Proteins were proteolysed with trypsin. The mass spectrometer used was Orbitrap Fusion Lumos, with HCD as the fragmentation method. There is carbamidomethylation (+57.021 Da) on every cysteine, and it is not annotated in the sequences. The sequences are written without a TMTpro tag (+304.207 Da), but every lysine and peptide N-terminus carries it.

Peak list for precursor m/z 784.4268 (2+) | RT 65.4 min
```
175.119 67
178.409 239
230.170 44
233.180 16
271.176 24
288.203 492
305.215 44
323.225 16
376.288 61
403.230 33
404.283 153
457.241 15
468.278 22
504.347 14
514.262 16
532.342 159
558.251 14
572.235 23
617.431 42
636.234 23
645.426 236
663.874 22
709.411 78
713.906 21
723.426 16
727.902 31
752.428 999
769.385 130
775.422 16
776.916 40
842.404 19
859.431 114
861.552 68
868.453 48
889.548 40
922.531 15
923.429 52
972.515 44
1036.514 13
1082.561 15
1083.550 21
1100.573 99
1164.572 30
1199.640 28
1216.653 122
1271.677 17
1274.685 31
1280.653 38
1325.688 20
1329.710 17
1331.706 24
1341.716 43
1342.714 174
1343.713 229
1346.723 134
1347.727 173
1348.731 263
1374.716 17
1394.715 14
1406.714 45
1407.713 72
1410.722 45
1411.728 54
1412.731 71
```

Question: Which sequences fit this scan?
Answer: VQLPFM(ox)EDLR - confident

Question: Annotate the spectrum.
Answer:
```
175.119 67 [y1]
178.409 239 [none]
230.170 44 [none]
233.180 16 [none]
271.176 24 [y2-NH3]
288.203 492 [y2]
305.215 44 [tag ion]
323.225 16 [none]
376.288 61 [a1]
403.230 33 [y3]
404.283 153 [b1]
457.241 15 [none]
468.278 22 [none]
504.347 14 [a2]
514.262 16 [y4-H2O]
532.342 159 [b2]
558.251 14 [none]
572.235 23 [none]
617.431 42 [a3]
636.234 23 [int(PFM(ox)ED)]
645.426 236 [b3]
663.874 22 [none]
709.411 78 [none]
713.906 21 [none]
723.426 16 [none]
727.902 31 [none]
752.428 999 [prec-CH4SO 2+]
769.385 130 [none]
775.422 16 [prec-H2O 2+]
776.916 40 [none]
842.404 19 [none]
859.431 114 [y7-CH4SO]
861.552 68 [a5]
868.453 48 [none]
889.548 40 [b5]
922.531 15 [none]
923.429 52 [y7]
972.515 44 [y8-CH4SO]
1036.514 13 [y8]
1082.561 15 [none]
1083.550 21 [none]
1100.573 99 [y9-CH4SO]
1164.572 30 [y9]
1199.640 28 [none]
1216.653 122 [b8-CH4SO]
1271.677 17 [none]
1274.685 31 [none]
1280.653 38 [b8]
1325.688 20 [none]
1329.710 17 [none]
1331.706 24 [none]
1341.716 43 [none]
1342.714 174 [none]
1343.713 229 [none]
1346.723 134 [none]
1347.727 173 [none]
1348.731 263 [none]
1374.716 17 [none]
1394.715 14 [none]
1406.714 45 [none]
1407.713 72 [none]
1410.722 45 [none]
1411.728 54 [none]
1412.731 71 [none]
```

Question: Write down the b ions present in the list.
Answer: b1, b2, b3, b5 and b8.